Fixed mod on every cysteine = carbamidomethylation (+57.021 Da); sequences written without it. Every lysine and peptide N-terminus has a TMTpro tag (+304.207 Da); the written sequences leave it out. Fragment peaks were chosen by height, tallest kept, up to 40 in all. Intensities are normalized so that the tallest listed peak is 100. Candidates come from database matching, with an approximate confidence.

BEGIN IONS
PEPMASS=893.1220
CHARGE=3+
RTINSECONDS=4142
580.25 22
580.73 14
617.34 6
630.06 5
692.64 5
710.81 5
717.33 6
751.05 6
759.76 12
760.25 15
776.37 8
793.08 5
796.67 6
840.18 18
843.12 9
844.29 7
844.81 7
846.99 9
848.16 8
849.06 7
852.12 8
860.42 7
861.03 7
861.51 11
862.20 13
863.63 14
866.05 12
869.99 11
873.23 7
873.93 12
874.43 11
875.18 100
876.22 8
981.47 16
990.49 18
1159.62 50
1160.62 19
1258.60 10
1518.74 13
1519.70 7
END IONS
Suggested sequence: DVEQTLDQGEVPSTEQDTLIR
Confidence: 90%
PTMs: only the fixed ones
Theoretical neutral mass: 2676.3415 Da
Bonds covered: 7 of 20
Organism: Streptomyces formicae
Measured neutral mass: 2676.344 Da
Residues whose order the peaks leave open: D1-Q4, T5-L6, D7-E10, P12-S13, E15-Q16, D17-R21
Marked peaks: 580.25 (y10^2), 617.34 (y5), 630.06 (y11^2), 710.81 (b10^2), 751.05 (b11-18^2), 760.25 (b11^2), 776.37 (b4), 843.12 (b13-18^2), 852.12 (b13^2), 860.42 (b5-17), 874.43 (y7), 990.49 (b6), 1159.62 (y10), 1160.62 (y10 M+1), 1258.60 (y11), 1518.74 (b11), 1519.70 (b11 M+1)

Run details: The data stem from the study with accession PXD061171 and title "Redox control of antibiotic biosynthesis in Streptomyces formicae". Species of origin: Streptomyces formicae. Conditions of this sample: material: whole-cell biomass; medium: SFM agar; time: 5 days growth. The peptides result from digestion with trypsin. Mass spectrometer: Orbitrap Eclipse. Fragmentation method: CID. Fragment tolerance: 0.5 m/z.